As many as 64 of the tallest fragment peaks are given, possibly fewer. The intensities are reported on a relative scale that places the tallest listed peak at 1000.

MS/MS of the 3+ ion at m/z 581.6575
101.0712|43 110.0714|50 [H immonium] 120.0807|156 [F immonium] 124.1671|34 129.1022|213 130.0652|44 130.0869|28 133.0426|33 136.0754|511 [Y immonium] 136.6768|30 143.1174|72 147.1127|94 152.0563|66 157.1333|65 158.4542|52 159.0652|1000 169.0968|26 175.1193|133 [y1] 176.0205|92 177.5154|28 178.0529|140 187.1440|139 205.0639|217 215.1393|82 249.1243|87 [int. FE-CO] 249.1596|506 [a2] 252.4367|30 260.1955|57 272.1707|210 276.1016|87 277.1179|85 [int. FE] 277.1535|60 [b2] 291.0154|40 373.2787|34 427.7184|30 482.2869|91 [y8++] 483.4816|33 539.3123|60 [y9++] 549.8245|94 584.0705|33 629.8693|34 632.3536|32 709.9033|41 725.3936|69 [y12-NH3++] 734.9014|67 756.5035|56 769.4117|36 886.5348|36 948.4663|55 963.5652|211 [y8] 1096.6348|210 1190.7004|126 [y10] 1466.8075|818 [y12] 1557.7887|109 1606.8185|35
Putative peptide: YIFELNPDHVLVKR
Reliability: strong
Close rivals: none
Share of listed intensity explained: 43%; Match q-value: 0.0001; Protein: Chaperone protein HtpG (htpG, P0A6Z5); Residues: 566-579; Species: Escherichia coli

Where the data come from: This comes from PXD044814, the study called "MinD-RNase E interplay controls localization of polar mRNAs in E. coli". Species of origin: Escherichia coli. Sample details: strain: chi1488 (minicell-producing); material: minicells (cell poles); extract: anti-GFP pull-down of MS2-GFP-bound RNA, on-bead tryptic digest. Digestion: trypsin. The data come from Q Exactive Plus. These are deconvoluted peaks, so an ion of higher charge, the precursor included, can appear at its 1+ m/z.